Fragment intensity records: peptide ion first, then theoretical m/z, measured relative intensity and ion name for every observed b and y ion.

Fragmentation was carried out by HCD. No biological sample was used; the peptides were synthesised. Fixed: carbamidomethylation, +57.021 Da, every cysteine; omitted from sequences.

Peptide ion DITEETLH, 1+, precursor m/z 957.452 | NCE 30
156.077|999 <y1>
229.118|200 <b2>
269.161|450 <y2>
330.166|140 <b3>
370.208|450 <y3>
459.209|230 <b4>
499.251|210 <y4>
588.251|160 <b5>
628.294|90 <y5>
689.299|280 <b6>
729.341|150 <y6>

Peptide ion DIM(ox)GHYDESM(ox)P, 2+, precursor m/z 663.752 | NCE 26
116.071|999 <y1>
229.118|70 <b2>
263.106|170 <y2>
350.138|30 <y3>
376.154|50 <b3>
489.187|90 <b8²⁺>
532.703|160 <b9²⁺>
570.234|80 <b5>
606.221|110 <b10²⁺>
733.297|70 <b6>
848.324|90 <b7>
951.351|40 <y8>
977.367|230 <b8>
1064.399|300 <b9>
1098.387|40 <y9>
1211.434|450 <b10>

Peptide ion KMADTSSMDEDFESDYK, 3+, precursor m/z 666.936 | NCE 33
147.113|330 <y1>
260.143|30 <b2>
310.176|999 <y2>
331.180|90 <b3>
394.677|30 <y6²⁺>
425.203|200 <y3>
446.207|290 <b4>
512.235|869 <y4>
547.254|180 <b5>
634.286|230 <b6>
641.278|809 <y5>
721.319|749 <b7>
788.346|829 <y6>
852.359|250 <b8>
903.373|829 <y7>
967.386|460 <b9>
1032.416|330 <y8>
1096.429|40 <b10>
1147.443|440 <y9>
1211.455|330 <b11>

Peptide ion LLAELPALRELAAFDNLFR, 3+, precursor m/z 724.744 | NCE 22
227.175|280 <b2>
298.213|60 <b3>
406.208|10 <y6²⁺>
427.255|150 <b4>
540.339|110 <b5>
549.314|30 <y4>
553.832|20 <b10²⁺>
610.374|20 <b11²⁺>
645.893|30 <b12²⁺>
664.341|30 <y5>
676.359|20 <y11²⁺>
681.411|20 <b13²⁺>
768.420|20 <y13²⁺>
811.410|50 <y6>
816.946|939 <y14²⁺>
873.489|210 <y15²⁺>
882.447|40 <y7>
938.010|220 <y16²⁺>
953.484|40 <y8>
973.528|999 <y17²⁺>
1030.070|70 <y18²⁺>

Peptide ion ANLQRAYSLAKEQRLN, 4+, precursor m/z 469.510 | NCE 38
133.061|100 <y1>
186.087|350 <b2>
246.145|20 <y2>
292.169|20 <b5²⁺>
299.171|60 <b3>
394.225|330 <y6²⁺>
402.246|100 <y3>
429.743|200 <y7²⁺>
483.604|50 <y12³⁺>
486.285|70 <y8²⁺>
509.277|20 <b9²⁺>
526.290|80 <y13³⁺>
529.801|160 <y9²⁺>
530.305|649 <y4>
563.985|120 <y14³⁺>
583.331|70 <b5>
601.999|50 <y15³⁺>
611.333|40 <y10²⁺>
646.852|20 <y11²⁺>
654.368|30 <b6>
659.347|999 <y5>
724.902|20 <y12²⁺>
787.442|549 <y6>
788.931|50 <y13²⁺>
845.473|10 <y14²⁺>
858.479|450 <y7>
902.495|20 <y15²⁺>
971.563|50 <y8>
1017.548|50 <b9>
1058.595|50 <y9>

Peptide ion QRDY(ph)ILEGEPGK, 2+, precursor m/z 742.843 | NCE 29
147.113|80 <y1>
204.134|70 <y2>
285.167|10 <b2>
301.187|999 <y3>
487.251|180 <y5>
616.294|60 <y6>
729.378|40 <y7>
998.434|20 <b7>
1184.498|60 <b9>
1200.518|20 <y10>

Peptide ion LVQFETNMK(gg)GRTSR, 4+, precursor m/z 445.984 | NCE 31
175.119|150 <y1>
213.160|190 <b2>
288.664|210 <y5²⁺>
341.218|230 <b3>
363.199|70 <y3>
409.733|480 <y6²⁺>
475.253|729 <y7²⁺>
488.287|60 <b4>
532.275|799 <y8²⁺>
582.799|999 <y9²⁺>
647.320|669 <y10²⁺>
720.854|629 <y11²⁺>
784.884|70 <y12²⁺>

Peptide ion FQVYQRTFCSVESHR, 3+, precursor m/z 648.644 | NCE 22
276.134|470 <b2>
375.203|118 <b3>
528.253|59 <y4>
639.804|176 <y10²⁺>
703.833|118 <y11²⁺>
785.365|470 <y12²⁺>
834.899|999 <y13²⁺>

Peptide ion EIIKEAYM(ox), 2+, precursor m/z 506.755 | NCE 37
166.053|999 <y1>
243.134|110 <b2>
329.117|280 <y2>
400.154|60 <y3>
484.313|10 <b4>
529.196|30 <y4>
613.356|20 <b5>
657.291|260 <y5>
684.393|40 <b6>
770.375|180 <y6>